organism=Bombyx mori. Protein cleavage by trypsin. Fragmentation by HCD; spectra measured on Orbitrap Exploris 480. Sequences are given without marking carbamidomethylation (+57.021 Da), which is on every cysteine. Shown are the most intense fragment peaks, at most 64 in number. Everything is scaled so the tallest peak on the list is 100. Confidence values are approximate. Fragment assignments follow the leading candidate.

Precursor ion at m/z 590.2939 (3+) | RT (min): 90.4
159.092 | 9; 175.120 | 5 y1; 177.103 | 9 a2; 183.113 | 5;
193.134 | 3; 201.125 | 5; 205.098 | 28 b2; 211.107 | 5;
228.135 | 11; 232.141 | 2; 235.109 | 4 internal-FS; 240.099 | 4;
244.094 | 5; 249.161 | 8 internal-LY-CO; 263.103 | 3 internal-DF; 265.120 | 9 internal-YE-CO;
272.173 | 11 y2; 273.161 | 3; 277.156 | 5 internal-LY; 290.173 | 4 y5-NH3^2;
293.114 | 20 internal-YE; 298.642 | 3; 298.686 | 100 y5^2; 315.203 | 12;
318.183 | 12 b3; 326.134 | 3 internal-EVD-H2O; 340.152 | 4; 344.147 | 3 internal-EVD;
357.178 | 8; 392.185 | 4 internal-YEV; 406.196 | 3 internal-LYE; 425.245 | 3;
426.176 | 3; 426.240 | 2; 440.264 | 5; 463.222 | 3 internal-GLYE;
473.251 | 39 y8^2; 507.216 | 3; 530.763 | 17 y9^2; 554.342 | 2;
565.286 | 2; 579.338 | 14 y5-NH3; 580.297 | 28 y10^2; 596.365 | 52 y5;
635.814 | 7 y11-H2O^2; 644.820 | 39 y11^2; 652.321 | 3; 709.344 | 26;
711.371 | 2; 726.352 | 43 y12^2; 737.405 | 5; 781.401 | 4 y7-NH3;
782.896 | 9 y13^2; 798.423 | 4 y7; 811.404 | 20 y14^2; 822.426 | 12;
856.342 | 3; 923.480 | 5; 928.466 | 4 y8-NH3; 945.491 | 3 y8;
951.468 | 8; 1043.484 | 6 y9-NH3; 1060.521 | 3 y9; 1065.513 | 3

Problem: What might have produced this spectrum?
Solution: FGLYEVDFSDPARPR (0.99)
Probable second peptide in the scan: LNEIGSWFGR/2 at m/z 589.80, with b2 (228.135); y2 (232.141); b3 (357.178); y4 (565.286); y5 (652.321); y6 (709.344); y7 (822.426); y8 (951.468); y9 (1065.513)